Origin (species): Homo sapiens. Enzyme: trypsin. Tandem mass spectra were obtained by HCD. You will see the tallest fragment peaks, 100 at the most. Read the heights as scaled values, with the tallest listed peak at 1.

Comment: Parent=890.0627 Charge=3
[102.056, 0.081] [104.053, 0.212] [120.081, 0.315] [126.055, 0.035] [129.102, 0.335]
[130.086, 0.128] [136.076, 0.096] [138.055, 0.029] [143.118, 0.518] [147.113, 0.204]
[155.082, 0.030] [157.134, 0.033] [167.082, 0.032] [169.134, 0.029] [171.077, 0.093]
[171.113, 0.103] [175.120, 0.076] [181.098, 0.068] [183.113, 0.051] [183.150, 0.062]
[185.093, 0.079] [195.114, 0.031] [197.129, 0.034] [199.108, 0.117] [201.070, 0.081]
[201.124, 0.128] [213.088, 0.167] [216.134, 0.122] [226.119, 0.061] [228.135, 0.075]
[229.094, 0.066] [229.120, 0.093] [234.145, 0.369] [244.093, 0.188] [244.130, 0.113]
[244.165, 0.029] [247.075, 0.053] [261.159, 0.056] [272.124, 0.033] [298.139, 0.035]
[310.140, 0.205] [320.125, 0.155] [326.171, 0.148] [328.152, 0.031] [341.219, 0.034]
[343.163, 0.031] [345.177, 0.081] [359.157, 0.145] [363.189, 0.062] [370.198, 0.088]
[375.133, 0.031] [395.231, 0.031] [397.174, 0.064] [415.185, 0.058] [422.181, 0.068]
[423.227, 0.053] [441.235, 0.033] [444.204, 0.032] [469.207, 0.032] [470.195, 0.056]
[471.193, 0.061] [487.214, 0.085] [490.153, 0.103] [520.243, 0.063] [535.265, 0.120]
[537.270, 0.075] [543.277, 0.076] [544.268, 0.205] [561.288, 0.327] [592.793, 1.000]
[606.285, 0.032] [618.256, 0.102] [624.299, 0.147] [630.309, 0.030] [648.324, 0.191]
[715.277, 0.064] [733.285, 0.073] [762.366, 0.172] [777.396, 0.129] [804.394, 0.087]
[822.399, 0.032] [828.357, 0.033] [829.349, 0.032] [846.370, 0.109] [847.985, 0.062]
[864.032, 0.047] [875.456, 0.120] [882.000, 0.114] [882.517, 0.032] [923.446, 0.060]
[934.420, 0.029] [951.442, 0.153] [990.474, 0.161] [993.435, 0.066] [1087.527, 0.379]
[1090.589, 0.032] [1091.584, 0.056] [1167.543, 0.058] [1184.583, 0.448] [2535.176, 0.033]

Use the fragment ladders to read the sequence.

The precursor appears at m/z 890.0627 with charge 3+; its neutral mass is 2667.166 Da.

y series, read from the C-terminus, starting from water plus a proton (19.018):
y1 147.113: +128.095 = K
y2 234.145: +87.032 = S
y3 363.189: +129.044 = E
y5 561.288: +198.099 = a gap that may be P + T (this step gives no order)
y6 648.324: +87.036 = S
y7 762.366: +114.042 = N
y8 875.456: +113.090 = L/I
y9 990.474: +115.018 = D
y10 1087.527: +97.053 = P
y11 1184.583: +97.056 = P
MH+ exceeds the last y ion by 1483.59, corresponding to an unresolved gap

Reading from the N-terminal end, the b series starts at a proton (1.007):
b? 244.130: +243.123 = a gap that may be D + K, or R + S (this step gives no order)
b? 359.157: +115.027 = D
b? 487.214: +128.057 = Q
b? 618.256: +131.042 = M
b? 733.285: +115.029 = D
b? 846.370: +113.085 = L/I
b? 993.435: +147.065 = F

Between the cleavages of b 993.435 and y 1184.583, by the precursor mass: 491.16 = an unresolved gap

Sequence with mass gaps: (243.123 Da)DQMDLF(491.16 Da)PPDLNS(198.099 Da)ESK. L stands for leucine or isoleucine, which have the same mass.

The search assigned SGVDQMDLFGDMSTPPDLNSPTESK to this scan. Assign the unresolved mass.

243.123 Da is SGV, whose residues add up to 243.122.
491.16 Da is GDMST, whose residues add up to 491.169.
198.099 Da is PT, whose residues add up to 198.100.
The peptide's calculated mass is 2667.168 Da.

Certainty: secure, 99%
Annotated peaks:
- 147.113: y1
- 234.145: y2
- 363.189: y3
- 561.288: y5
- 648.324: y6
- 762.366: y7
- 875.456: y8
- 990.474: y9
- 1087.527: y10
- 544.268: y10++
- 1184.583: y11
- 592.793: y11++
- 244.130: b3
- 359.157: b4
- 487.214: b5
- 618.256: b6
- 733.285: b7
- 846.370: b8
- 993.435: b9
- 129.102: y1-H2O
- 130.086: y1-NH3
- 345.177: y3-H2O
- 543.277: y5-H2O
- 630.309: y6-H2O
- 535.265: y10-H2O++
- 1167.543: y11-NH3
- 226.119: b3-H2O
- 469.207: b5-H2O
- 470.195: b5-NH3
- 715.277: b7-H2O
- 828.357: b8-H2O
- 829.349: b8-NH3
- 216.134: a3
- 167.082: int(SP-H2O)
- 171.113: int(TP-CO)
- 181.098: int(TP-H2O)
- 185.093: int(SP)
- 195.114: int(PP)
- 199.108: int(TP)
- 201.124: int(DL-CO)
- 213.088: int(PD)
- 228.135: int(LN)
- 229.120: int(DL)
- 244.093: int(DQ)
- 247.075: int(MD)
- 261.159: int(LF)
- 272.124: int(GVD)
- 310.140: int(PPD)
- 320.125: int(FGD)
- 326.171: int(PDL)
- 328.152: int(PTE)
- 343.163: int(VDQ)
- 375.133: int(DQM)
- 415.185: int(SPTE)
- 423.227: int(PPDL)
- 537.270: int(PPDLN)
- 624.299: int(PPDLNS)
- 102.056: Imm-E
- 104.053: Imm-M
- 120.081: Imm-F